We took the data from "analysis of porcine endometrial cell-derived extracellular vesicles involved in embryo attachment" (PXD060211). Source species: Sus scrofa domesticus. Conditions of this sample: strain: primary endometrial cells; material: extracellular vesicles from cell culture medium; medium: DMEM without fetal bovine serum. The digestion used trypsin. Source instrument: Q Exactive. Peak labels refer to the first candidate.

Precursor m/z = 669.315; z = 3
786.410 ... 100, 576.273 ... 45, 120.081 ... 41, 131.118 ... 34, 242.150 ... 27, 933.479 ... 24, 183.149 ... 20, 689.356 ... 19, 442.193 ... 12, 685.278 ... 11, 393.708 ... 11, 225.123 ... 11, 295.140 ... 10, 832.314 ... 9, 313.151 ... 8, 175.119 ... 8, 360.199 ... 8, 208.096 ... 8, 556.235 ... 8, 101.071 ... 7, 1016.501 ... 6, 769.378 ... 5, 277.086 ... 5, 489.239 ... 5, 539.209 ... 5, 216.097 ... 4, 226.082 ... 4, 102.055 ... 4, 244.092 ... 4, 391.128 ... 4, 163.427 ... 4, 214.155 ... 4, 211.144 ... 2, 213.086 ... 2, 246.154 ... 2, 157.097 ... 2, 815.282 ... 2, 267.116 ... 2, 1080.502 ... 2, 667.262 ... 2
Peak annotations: 101.07 is imm Q, 102.06 is imm E, 120.08 is imm F, 175.12 is y1, 183.15 is internal PI-CO, 211.14 is internal PI, 214.16 is a2, 216.10 is internal SQ, 225.12 is b2-NH3, 226.08 is internal EN-H2O, 242.15 is b2, 244.09 is internal EN, 246.15 is y2, 277.09 is internal EM(ox), 295.14 is internal QPS-H2O, 313.15 is internal QPS, 360.20 is y3, 391.13 is internal NEM(ox), 393.71 is y7++, 442.19 is internal PSQE, 489.24 is y4, 556.24 is internal PSQEN, 576.27 is y5, 685.28 is internal PSQENE, 689.36 is y6, 769.38 is y7-NH3, 786.41 is y7, 933.48 is y8, 1080.50 is y9
Match: LQPSQENEM(ox)FPISENAR
Reliability: firm
Not ruled out: none close
Matched intensity: 85%; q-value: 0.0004; Neutral mass: 2004.923 Da; Stretches of unproven order: L1-Q2, P3-E8